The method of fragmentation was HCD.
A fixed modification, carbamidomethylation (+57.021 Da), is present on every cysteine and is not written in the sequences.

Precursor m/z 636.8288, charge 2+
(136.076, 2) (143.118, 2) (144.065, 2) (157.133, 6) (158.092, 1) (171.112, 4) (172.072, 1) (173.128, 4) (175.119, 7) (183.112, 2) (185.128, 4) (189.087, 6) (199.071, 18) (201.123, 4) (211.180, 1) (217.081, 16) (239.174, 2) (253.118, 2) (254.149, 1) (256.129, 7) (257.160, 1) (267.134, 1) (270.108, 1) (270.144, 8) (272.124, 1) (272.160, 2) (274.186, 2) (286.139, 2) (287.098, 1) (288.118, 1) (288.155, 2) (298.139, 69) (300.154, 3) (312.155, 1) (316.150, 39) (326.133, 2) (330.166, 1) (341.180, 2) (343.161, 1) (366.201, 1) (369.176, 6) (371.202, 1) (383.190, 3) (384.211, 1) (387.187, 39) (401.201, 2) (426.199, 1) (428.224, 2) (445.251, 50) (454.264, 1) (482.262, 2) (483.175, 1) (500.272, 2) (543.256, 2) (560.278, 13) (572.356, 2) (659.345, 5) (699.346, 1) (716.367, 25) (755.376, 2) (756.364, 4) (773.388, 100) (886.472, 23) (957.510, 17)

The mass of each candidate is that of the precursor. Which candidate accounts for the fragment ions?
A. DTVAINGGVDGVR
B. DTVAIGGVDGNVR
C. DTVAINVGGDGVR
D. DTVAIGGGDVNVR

B.

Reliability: secure
Identified fragments: y1 175.119 | y2 274.186 | y4 445.251 | y5 560.278 | y6 659.345 | y7 716.367 | y8 773.388 | y9 886.472 | y10 957.510 | b2 217.081 | b3 316.150 | b4 387.187 | b5 500.272 | y1-NH3 158.092 | y2-NH3 257.160 | y3-NH3 371.202 | y4-NH3 428.224 | y5-NH3 543.256 | y7-NH3 699.346 | y8-H2O 755.376 | y8-NH3 756.364 | b2-H2O 199.071 | b3-H2O 298.139 | b4-H2O 369.176 | b5-H2O 482.262 | a2 189.087 | a3 288.155 | internal-VA-CO 143.118 | internal-AI-CO 157.133 | internal-VA 171.112 | internal-GN 172.072 | internal-TV-CO 173.128 | internal-TV-H2O 183.112 | internal-AI 185.128 | internal-TV 201.123 | internal-TVA-H2O 254.149 | internal-GVD 272.124 | internal-TVA 272.160 | internal-DGN 287.098